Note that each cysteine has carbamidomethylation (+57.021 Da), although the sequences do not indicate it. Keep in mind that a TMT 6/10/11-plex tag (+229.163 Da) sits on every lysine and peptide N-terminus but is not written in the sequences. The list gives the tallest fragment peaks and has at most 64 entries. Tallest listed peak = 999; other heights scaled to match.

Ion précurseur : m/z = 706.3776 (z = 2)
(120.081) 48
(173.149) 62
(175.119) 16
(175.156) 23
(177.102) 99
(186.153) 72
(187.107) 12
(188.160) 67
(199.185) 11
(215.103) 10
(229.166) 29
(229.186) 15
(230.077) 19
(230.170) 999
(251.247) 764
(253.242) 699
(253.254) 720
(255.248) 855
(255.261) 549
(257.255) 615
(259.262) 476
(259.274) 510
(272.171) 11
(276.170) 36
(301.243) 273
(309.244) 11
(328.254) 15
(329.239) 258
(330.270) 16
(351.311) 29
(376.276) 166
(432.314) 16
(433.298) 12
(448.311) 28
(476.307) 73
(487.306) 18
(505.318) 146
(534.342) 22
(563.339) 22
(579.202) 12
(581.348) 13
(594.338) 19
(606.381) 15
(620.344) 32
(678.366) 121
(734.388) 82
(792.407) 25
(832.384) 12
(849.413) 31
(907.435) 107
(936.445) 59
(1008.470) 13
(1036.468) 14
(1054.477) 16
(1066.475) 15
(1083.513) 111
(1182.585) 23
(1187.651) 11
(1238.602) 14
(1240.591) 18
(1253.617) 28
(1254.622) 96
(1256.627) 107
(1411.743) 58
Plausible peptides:
  VFSDNDEK (confidence 0.99)
Formula: C56[13C]8H100N12[15N]2O21 | Calculated mass: 1410.7397 Da | Precursor error: +0.7 ppm | Explained intensity: 30% | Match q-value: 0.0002 | Observed mass: 1410.741 Da | Residues whose order the peaks leave open: none
Peak assignments:
| m/z | ion |
|---|---|
| 120.081 | imm(F) |
| 230.170 | intact tag |
| 301.243 | a1 |
| 329.239 | b1 |
| 376.276 | y1 |
| 448.311 | a2 |
| 476.307 | b2 |
| 487.306 | y2-H2O |
| 505.318 | y2 |
| 563.339 | b3 |
| 620.344 | y3 |
| 678.366 | b4 |
| 734.388 | y4 |
| 792.407 | b5 |
| 832.384 | y5-NH3 |
| 849.413 | y5 |
| 907.435 | b6 |
| 936.445 | y6 |
| 1083.513 | y7 |
| 1411.743 | parent |

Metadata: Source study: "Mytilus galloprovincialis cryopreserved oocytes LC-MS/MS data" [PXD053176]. Material from Mytilus galloprovincialis was analysed. Sample conditions: material: oocytes; multiplexed conditions: seawater control, DMSO 1.5 M, ethylene glycol 1.5 M, each cryoprotectant with flash freezing or monitored slow freezing; fraction: 3. The proteins had been digested by trypsin. Tandem mass spectra were obtained on LTQ Orbitrap Elite.